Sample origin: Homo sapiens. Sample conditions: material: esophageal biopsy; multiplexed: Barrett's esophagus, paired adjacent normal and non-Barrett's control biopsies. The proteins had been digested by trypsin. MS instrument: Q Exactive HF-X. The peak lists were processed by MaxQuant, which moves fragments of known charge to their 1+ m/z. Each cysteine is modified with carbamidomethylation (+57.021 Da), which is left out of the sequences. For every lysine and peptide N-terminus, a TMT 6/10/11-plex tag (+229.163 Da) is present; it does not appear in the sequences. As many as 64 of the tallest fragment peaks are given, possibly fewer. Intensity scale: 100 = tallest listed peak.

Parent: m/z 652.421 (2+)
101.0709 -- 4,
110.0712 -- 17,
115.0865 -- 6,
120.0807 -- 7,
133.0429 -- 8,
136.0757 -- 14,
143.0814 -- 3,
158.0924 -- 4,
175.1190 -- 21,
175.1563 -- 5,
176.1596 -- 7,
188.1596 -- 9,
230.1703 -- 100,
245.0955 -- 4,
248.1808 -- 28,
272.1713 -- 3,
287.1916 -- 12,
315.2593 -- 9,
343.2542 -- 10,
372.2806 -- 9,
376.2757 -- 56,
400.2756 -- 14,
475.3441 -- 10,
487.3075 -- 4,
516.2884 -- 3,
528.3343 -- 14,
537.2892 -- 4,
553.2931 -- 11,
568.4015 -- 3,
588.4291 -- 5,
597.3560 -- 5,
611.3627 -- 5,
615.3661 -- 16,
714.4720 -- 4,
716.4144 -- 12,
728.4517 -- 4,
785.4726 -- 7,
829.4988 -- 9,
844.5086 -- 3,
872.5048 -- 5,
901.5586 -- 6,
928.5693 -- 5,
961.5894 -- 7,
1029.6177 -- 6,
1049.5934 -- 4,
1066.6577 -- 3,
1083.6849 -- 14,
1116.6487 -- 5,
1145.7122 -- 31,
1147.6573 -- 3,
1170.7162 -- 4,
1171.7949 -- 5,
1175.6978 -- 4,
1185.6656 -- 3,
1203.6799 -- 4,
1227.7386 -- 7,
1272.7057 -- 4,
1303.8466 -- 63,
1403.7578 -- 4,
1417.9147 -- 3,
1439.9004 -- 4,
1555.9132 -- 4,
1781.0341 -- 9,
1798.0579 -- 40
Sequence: LGSTQIVK
Match probability: 0.80
Could also be: LGSQTIVK [0.15]
The order of two neighbouring residues is in doubt.
What each peak is (top candidate): 101.0709 (imm Q), 230.1703 (cleaved tag), 315.2593 (a1), 343.2542 (b1), 372.2806 (a2), 376.2757 (y1), 400.2756 (b2), 475.3441 (y2), 487.3075 (b3), 588.4291 (y3), 716.4144 (b5), 829.4988 (b6), 928.5693 (b7), 961.5894 (y7)